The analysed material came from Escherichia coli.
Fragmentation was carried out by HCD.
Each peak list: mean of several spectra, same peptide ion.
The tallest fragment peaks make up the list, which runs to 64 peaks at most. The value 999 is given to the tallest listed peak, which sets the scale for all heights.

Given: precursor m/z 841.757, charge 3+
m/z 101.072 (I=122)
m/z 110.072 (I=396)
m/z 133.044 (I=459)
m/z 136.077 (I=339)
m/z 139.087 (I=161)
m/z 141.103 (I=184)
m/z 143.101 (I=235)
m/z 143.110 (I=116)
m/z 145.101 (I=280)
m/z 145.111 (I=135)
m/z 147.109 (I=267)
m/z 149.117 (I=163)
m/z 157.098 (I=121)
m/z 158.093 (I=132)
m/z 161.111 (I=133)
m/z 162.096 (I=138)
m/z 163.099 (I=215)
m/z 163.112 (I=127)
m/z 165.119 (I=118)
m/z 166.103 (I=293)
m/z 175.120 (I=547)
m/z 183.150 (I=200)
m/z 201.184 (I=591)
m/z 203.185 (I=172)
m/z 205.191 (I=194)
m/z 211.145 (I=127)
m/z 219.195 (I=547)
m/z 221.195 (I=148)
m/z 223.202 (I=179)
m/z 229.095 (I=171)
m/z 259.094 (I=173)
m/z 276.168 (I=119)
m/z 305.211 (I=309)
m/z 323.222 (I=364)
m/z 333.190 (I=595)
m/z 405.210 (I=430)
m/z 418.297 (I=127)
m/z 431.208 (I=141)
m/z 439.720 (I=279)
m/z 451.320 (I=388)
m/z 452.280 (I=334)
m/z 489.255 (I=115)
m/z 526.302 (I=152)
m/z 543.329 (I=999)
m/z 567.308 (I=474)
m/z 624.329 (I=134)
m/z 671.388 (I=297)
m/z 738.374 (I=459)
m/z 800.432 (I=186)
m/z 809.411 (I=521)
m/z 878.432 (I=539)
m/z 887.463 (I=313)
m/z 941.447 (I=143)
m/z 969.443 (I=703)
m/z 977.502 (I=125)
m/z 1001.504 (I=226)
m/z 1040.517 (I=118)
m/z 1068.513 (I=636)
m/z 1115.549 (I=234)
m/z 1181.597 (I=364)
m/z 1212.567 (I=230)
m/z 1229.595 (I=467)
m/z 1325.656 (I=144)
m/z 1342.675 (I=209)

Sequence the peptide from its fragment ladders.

Given a precursor m/z of 841.757 and a charge of 3+, the neutral mass equals 2522.249 Da.

y series, C-terminal residue first, counted from water plus a proton (19.018):
y1 175.120: +156.102 = R
y2 276.168: +101.048 = T
y3 333.190: +57.022 = G
y5 543.329: +210.139 = a gap that may be L/I + P (this step gives no order)
y6 671.388: +128.059 = Q
y7 800.432: +129.044 = E
y8 887.463: +87.031 = S
y9 1001.504: +114.041 = N
y10 1115.549: +114.045 = N
y11 1229.595: +114.046 = N
y12 1342.675: +113.080 = L/I
Gap between the last y ion and the whole peptide (MH+): 1180.58 = a stretch that the mass alone does not identify

From the N-terminus, the b series, with one proton (1.007) as its origin:
b1 452.280: +451.273 = F with the terminal +304.21
b2 567.308: +115.028 = D
b3 624.329: +57.021 = G
b4 738.374: +114.045 = N
b5 809.411: +71.037 = A
b? 969.443: +160.032 = a gap that may be C + G (this step gives no order)
b? 1068.513: +99.070 = V
b? 1181.597: +113.084 = L/I

Result: [iTRAQ8plex]-FDGNA[160.032 Da]VLLNNNSEQ[210.139 Da]GTR, incomplete where a mass is shown. Any L could be I.

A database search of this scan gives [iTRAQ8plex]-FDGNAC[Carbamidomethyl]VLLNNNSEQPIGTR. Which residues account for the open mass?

160.032: C[Carbamidomethyl], 160.031 by calculation
210.139: PI, 210.137 by calculation
Peptide mass: 2522.249 Da (calculated).

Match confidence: very strong
Annotation: 101.072 is Q immonium, 133.044 is C(cam) immonium, 158.093 is y1-NH3, 175.120 is y1, 183.150 is int PI-CO, 211.145 is int PI, 229.095 is int NN, 276.168 is y2, 305.211 is cleaved tag, 333.190 is y3, 452.280 is b1, 526.302 is y5-NH3, 543.329 is y5, 567.308 is b2, 624.329 is b3, 671.388 is y6, 738.374 is b4, 800.432 is y7, 809.411 is b5, 887.463 is y8, 941.447 is a6, 969.443 is b6, 1001.504 is y9, 1040.517 is a7, 1068.513 is b7, 1115.549 is y10, 1181.597 is b8, 1212.567 is y11-NH3, 1229.595 is y11, 1325.656 is y12-NH3, 1342.675 is y12